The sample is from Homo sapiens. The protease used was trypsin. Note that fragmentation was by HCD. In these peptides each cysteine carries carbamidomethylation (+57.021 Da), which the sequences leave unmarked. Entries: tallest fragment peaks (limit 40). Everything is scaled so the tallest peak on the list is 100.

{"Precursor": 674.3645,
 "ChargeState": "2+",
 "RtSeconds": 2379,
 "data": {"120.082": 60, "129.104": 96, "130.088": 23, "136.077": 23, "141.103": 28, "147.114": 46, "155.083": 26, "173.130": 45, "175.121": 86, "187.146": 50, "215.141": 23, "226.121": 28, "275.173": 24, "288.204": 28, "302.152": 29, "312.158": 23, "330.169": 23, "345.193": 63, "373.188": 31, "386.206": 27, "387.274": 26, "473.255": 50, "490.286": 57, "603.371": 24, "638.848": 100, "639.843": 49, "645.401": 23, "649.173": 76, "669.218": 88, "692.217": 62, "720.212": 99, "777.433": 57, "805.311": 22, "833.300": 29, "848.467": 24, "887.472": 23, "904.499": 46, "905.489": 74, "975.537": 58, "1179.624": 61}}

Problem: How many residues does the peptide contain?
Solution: 13 amino acid residues.

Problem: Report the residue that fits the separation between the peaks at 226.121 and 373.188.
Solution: With a residue mass of 147.068, phenylalanine (F) matches the gap of 147.067.

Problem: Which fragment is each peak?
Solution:
147.11: y1
275.17: y3
645.40: y6
904.50: y8
975.54: y9
1179.62: y11
638.85: y12^2
226.12: b3
373.19: b4
129.10: y1-18
130.09: y1-17
386.21: y4-18
887.47: y8-17
141.10: a2
345.19: a4
302.15: int PGF
120.08: F immonium

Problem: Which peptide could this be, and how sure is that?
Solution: APGFAQMLKEGAK
Estimated confidence: 0.99

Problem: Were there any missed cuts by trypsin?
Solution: 1 left uncut: after K9.

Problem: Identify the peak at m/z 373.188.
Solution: You are looking at b4 at m/z 373.188, which corresponds to the first 4 residues (APGF), charge 1+.

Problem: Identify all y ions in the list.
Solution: y1, y3, y6, y8, y9, y11 and y12.